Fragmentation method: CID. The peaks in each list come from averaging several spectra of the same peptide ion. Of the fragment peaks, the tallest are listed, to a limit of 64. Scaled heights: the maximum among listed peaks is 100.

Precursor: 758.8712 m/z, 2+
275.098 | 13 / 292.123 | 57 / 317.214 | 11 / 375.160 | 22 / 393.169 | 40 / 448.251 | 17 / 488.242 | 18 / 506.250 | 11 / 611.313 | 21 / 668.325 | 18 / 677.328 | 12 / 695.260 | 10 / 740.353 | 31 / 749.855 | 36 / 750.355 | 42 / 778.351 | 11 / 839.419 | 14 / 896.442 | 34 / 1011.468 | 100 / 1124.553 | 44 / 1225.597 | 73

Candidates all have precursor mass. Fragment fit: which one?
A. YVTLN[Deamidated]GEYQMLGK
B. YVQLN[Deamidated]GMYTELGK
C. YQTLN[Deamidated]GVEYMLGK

C: YQTLN[Deamidated]GVEYMLGK. Series b and y, matched ions: 4 for A, 2 for B and 13 for C.

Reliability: very high, 99%
Assigned peaks:
m/z 1011.468: y9
m/z 1225.597: y11
m/z 292.123: b2
m/z 1124.553: y10
m/z 750.355: precursor-NH3^2+
m/z 393.169: b3
m/z 749.855: precursor-H2O^2+
m/z 896.442: y8
m/z 740.353: y6
m/z 375.160: b3-H2O
m/z 611.313: y5
m/z 668.325: y12-H2O^2+
m/z 488.242: b4-H2O
m/z 448.251: y4
m/z 839.419: y7
m/z 275.098: b2-NH3
m/z 677.328: y12^2+
m/z 317.214: y3
m/z 506.250: b4